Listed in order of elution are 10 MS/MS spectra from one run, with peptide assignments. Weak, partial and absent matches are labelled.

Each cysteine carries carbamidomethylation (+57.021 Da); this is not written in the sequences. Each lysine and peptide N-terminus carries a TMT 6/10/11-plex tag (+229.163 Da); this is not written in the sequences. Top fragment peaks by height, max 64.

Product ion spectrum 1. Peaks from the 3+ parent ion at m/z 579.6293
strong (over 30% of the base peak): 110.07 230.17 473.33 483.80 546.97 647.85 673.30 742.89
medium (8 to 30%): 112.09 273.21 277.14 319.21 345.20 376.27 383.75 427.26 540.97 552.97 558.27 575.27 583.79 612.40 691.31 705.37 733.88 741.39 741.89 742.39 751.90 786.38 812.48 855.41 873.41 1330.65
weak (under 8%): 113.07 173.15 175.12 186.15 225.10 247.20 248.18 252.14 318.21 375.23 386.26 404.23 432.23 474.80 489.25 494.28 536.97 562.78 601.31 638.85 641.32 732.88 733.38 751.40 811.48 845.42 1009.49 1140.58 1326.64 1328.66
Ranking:
1. DSGS(+79.97)DLSHRPK | fairly confident, 95%
Peak annotations: 110.07 immonium H, 112.09 immonium R-NH3, 225.10 internal-SH, 230.17 whole tag, 345.20 b1+, 375.23 y4-NH3++, 376.27 y1+, 383.75 y4++, 404.23 a2+, 427.26 y5++, 432.23 b2+, 473.33 y2+, 474.80 y6-H2O++, 483.80 y6++, 489.25 b3+, 494.28 internal-LSHR, 546.97 p-H3PO4+++, 558.27 b4-H3PO4+, 583.79 b9-H3PO4++, 612.40 y3-NH3+, 647.85 y10-H3PO4++, 673.30 b5-H3PO4+, 786.38 b6-H3PO4+, 873.41 b7-H3PO4+

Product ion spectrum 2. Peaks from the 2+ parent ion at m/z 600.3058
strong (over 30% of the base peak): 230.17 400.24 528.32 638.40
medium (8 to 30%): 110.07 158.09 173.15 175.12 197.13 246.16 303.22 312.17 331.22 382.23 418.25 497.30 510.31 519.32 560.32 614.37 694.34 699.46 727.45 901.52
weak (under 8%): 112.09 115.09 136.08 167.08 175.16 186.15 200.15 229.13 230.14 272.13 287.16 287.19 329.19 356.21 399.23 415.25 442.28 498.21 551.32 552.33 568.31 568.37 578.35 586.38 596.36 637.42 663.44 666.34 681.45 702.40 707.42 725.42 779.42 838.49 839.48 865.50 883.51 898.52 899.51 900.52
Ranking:
1. TS(+79.97)PVIM(+15.99)AR | confident, 99%
Peak annotations: 112.09 immonium R-NH3, 158.09 y1-NH3+, 175.12 y1+, 229.13 y2-NH3+, 230.17 whole tag, 246.16 y2+, 303.22 a1+, 329.19 y3-CH4SO+, 331.22 b1+, 400.24 b2-H3PO4+, 442.28 y4-CH4SO+, 498.21 b2+, 551.32 p-H3PO4++, 568.31 p-CH4SO++, 596.36 b4-H3PO4+, 638.40 y6-CH4SO+, 666.34 a4+, 694.34 b4+, 702.40 y6+

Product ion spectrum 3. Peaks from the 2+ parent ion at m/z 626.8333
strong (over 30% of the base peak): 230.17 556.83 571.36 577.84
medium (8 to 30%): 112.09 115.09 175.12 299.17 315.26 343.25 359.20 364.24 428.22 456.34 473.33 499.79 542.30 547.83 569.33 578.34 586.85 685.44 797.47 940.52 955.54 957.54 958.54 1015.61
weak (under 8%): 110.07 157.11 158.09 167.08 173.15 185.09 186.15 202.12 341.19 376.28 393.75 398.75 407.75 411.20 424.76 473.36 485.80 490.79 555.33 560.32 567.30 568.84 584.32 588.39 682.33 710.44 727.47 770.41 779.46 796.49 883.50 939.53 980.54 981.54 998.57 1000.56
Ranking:
1. LLDRS(+79.97)PSR | leaning, 75%
2. LLDRSPS(+79.97)R | doubtful, 20%
Peak annotations under the best match: 112.09 immonium R-NH3, 157.11 y1-H2O+, 158.09 y1-NH3+, 175.12 y1+, 230.17 whole tag, 315.26 a1+, 341.19 y3-H2O+, 343.25 b1+, 359.20 y3+, 364.24 b4++, 398.75 b5-H3PO4++, 428.22 y4-H3PO4+, 456.34 b2+, 490.79 b7-H3PO4++, 571.36 b3+, 577.84 p-H3PO4++, 584.32 y5-H3PO4+, 710.44 b4-NH3+, 727.47 b4+, 796.49 b5-H3PO4+

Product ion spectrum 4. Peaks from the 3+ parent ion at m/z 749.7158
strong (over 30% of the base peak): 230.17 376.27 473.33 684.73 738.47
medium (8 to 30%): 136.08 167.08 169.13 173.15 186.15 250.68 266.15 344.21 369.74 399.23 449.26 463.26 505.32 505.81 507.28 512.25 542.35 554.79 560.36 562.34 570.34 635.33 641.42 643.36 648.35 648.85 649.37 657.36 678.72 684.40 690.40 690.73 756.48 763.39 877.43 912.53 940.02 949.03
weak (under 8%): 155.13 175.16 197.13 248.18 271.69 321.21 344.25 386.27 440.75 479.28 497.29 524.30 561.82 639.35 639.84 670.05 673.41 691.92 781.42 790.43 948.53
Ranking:
1. RRS(+79.97)GEQITSSPVS(+79.97)PK | leaning, 80%
2. RRS(+79.97)GEQITSS(+79.97)PVSPK | doubtful, 10%
Peak annotations under the best match: 230.17 whole tag, 271.69 b2++, 321.21 y4-H3PO4++, 369.74 y5-H3PO4++, 376.27 y1+, 386.27 b1+, 399.23 b5-H3PO4++, 463.26 b6-H3PO4++, 473.33 y2+, 512.25 b6++, 542.35 y3-H3PO4+, 641.42 y4-H3PO4+, 657.36 b10-H3PO4++, 738.47 y5-H3PO4+, 912.53 y7-H3PO4+

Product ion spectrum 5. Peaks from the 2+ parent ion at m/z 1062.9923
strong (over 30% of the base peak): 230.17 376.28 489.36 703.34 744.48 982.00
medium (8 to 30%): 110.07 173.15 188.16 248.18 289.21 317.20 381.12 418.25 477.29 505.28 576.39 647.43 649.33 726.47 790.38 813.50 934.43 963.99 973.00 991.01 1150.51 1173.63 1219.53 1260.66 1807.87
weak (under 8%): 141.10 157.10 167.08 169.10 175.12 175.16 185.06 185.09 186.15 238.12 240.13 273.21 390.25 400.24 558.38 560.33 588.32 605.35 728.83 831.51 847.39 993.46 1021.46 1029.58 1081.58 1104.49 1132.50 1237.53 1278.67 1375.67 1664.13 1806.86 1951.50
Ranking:
1. STSM(+15.99)DSGSSES(+79.97)PASLK | leaning, 65%
2. STSM(+15.99)DSGSS(+79.97)ESPASLK | doubtful, 25%
Peak annotations under the best match: 230.17 whole tag, 289.21 a1+, 317.20 b1+, 376.28 y1+, 390.25 a2+, 400.24 b2-H2O+, 418.25 b2+, 477.29 a3+, 489.36 y2+, 505.28 b3+, 558.38 y3-H2O+, 576.39 y3+, 588.32 b4-CH4SO+, 647.43 y4+, 703.34 b5-CH4SO+, 726.47 y5-H2O+, 728.83 y12-NH3++, 744.48 y5+, 790.38 b6-CH4SO+, 813.50 y6-H3PO4+, 847.39 b7-CH4SO+, 934.43 b8-CH4SO+, 1021.46 b9-CH4SO+, 1029.58 y8-H3PO4+, 1150.51 b10-CH4SO+, 1173.63 y10-H3PO4+, 1260.66 y11-H3PO4+

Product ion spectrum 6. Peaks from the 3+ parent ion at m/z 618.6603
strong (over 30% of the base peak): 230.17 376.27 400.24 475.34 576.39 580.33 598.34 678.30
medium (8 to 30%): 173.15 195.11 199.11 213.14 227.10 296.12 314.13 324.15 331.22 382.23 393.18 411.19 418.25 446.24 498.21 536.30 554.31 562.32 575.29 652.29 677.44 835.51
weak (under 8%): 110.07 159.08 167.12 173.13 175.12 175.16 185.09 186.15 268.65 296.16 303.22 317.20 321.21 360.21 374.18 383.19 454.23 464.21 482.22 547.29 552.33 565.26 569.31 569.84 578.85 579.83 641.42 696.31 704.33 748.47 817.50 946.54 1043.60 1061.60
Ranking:
1. TS(+79.97)PTPPESATTVK | fairly confident, 95%
Peak annotations: 159.08 internal-SA, 167.12 internal-PP-CO, 195.11 internal-PP, 199.11 internal-PT, 227.10 internal-PE, 230.17 whole tag, 296.12 internal-PES-H2O, 296.16 internal-PTP, 303.22 a1+, 314.13 internal-PES, 324.15 internal-PPE, 331.22 b1+, 376.27 y1+, 400.24 b2-H3PO4+, 411.19 internal-PPES, 475.34 y2+, 482.22 internal-PPESA, 498.21 b2+, 576.39 y3+, 579.83 y9++, 598.34 b4-H3PO4+, 677.44 y4+, 678.30 b4-H2O+, 696.31 b4+, 748.47 y5+, 817.50 y6-H2O+, 835.51 y6+, 946.54 y7-H2O+, 1043.60 y8-H2O+, 1061.60 y8+

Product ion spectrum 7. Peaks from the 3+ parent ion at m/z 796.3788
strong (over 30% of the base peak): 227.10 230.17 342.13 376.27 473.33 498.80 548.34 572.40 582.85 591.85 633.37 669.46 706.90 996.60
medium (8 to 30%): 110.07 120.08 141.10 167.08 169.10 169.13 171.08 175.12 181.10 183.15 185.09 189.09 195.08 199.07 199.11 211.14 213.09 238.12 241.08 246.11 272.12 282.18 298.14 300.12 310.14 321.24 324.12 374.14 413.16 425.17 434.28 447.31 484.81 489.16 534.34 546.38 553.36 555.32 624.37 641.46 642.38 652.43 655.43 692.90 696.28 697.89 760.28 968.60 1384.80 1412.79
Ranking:
1. RLAVPTEVSTEVPEM(+15.99)DTS(+79.97)T | tentative, 55%
2. RLAVPTEVSTEVPEM(+15.99)DT(+79.97)ST | doubtful, 30%
Peak annotations under the best match: 189.09 y2-H3PO4+, 230.17 whole tag, 374.14 internal-PEM(+15.99), 434.28 b6++, 489.16 internal-PEM(+15.99)D, 498.80 b7++, 548.34 b8++, 553.36 b3-NH3+, 582.85 b9-H2O++, 591.85 b9++, 633.37 b10-H2O++, 641.46 a4+, 642.38 b10++, 652.43 b4-NH3+, 669.46 b4+, 697.89 b11-H2O++, 706.90 b11++, 968.60 a7+, 996.60 b7+, 1384.80 a11+, 1412.79 b11+

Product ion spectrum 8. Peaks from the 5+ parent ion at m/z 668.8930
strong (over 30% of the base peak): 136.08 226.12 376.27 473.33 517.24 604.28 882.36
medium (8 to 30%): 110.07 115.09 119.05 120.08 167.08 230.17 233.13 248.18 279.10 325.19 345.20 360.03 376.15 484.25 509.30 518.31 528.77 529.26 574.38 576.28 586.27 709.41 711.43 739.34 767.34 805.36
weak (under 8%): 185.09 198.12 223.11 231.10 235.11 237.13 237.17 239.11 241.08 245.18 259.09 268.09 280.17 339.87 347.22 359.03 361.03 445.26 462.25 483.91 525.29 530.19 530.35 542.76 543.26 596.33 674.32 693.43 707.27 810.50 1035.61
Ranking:
1. DGDSYDPYDFS(+79.97)DTEEEMPQVHTPK | tentative, 40%
2. DGDSYDPY(+79.97)DFSDTEEEMPQVHTPK | doubtful, 25%
3. DGDSYDPYDFSDT(+79.97)EEEMPQVHTPK | doubtful, 25%
Peak annotations under the best match: 110.07 immonium H, 120.08 immonium F, 136.08 immonium Y, 198.12 internal-PQ-CO, 226.12 internal-PQ, 230.17 whole tag, 231.10 internal-TE, 237.13 internal-VH, 237.17 y2++, 239.11 internal-HT, 241.08 internal-EE-H2O, 259.09 internal-EE, 279.10 internal-YD, 325.19 internal-PQV, 345.20 b1+, 347.22 y4-H2O++, 376.15 internal-YDP, 376.27 y1+, 462.25 internal-PQVH, 473.33 y2+, 509.30 y7-H2O++, 517.24 b3+, 518.31 y7++, 574.38 y3+, 576.28 a4+, 586.27 b4-H2O+, 604.28 b4+, 693.43 y4-H2O+, 711.43 y4+, 739.34 a5+, 767.34 b5+, 810.50 y5+, 882.36 b6+, 1035.61 y7+

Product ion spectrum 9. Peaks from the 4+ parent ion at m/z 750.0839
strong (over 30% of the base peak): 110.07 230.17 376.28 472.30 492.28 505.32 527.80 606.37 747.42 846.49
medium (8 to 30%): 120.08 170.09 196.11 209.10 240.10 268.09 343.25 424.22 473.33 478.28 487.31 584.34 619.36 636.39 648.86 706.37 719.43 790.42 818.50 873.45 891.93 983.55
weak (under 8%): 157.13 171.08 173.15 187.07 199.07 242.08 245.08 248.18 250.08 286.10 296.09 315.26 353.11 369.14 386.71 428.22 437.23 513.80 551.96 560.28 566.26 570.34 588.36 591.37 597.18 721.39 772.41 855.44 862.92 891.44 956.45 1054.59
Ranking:
1. IEFQVHALEDES(+79.97)DGETS(+79.97)DTEK | leaning, 65%
2. IEFQVHALEDES(+79.97)DGET(+79.97)SDTEK | doubtful, 20%
3. IEFQVHALEDESDGET(+79.97)S(+79.97)DTEK | doubtful, 10%
Peak annotations under the best match: 110.07 immonium H, 120.08 immonium F, 187.07 internal-GE, 209.10 internal-HA, 230.17 whole tag, 245.08 internal-ED, 315.26 a1+, 343.25 b1+, 376.28 y1+, 472.30 b2+, 487.31 y2-H2O+, 492.28 b6++, 505.32 y2+, 527.80 b7++, 584.34 b8++, 588.36 y3-H2O+, 591.37 a3+, 606.37 y3+, 619.36 b3+, 648.86 b9++, 706.37 b10++, 719.43 a4+, 721.39 y4+, 747.42 b4+, 790.42 y5-H3PO4+, 818.50 a5+, 846.49 b5+, 862.92 b13-H3PO4++, 891.44 b14-H3PO4++, 891.93 b14-H3PO4++ iso1, 983.55 b6+, 1054.59 b7+

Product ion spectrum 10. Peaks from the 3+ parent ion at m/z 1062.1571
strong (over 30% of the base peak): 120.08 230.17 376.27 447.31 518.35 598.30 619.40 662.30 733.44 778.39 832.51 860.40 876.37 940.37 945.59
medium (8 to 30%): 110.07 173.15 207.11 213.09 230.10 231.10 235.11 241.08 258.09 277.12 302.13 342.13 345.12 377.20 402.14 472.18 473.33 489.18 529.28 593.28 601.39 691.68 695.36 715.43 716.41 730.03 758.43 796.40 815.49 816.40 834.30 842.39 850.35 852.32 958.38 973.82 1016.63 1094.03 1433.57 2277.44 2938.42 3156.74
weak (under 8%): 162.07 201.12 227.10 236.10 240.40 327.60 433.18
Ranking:
1. M(+15.99)SES(+79.97)PTPCSGSSFEETEALVNTAAK | confident, 98%
Peak annotations: 120.08 immonium F, 207.11 internal-SF-CO, 213.09 internal-ET-H2O, 230.10 internal-PC-CO, 230.17 whole tag, 231.10 internal-ET, 235.11 internal-SF, 258.09 internal-PC, 277.12 internal-FE, 302.13 internal-TEA, 345.12 internal-PCS, 376.27 y1+, 377.20 b1+, 402.14 internal-PCSG, 447.31 y2+, 489.18 internal-PCSGS, 518.35 y3+, 529.28 b3-CH4SO+, 593.28 b3+, 601.39 y4-H2O+, 619.40 y4+, 662.30 b4-H3PO4+, 715.43 y5-H2O+, 716.41 y5-NH3+, 733.44 y5+, 815.49 y6-NH3+, 832.51 y6+, 860.40 b6-H3PO4+, 940.37 b6-H2O+, 945.59 y7+, 958.38 b6+, 1016.63 y8+

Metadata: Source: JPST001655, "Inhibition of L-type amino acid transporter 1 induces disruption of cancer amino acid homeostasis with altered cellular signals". Organism of origin: Homo sapiens. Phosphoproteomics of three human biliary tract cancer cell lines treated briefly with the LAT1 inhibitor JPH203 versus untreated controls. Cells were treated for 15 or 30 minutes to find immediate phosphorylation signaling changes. Experimental condition: material: biliary tract cancer cells; strain: KKU-100; time: 15 min; extract: Fe(III)-IMAC phosphopeptide enrichment. The peptides come from proteins digested with trypsin. The measurements were made on Q Exactive.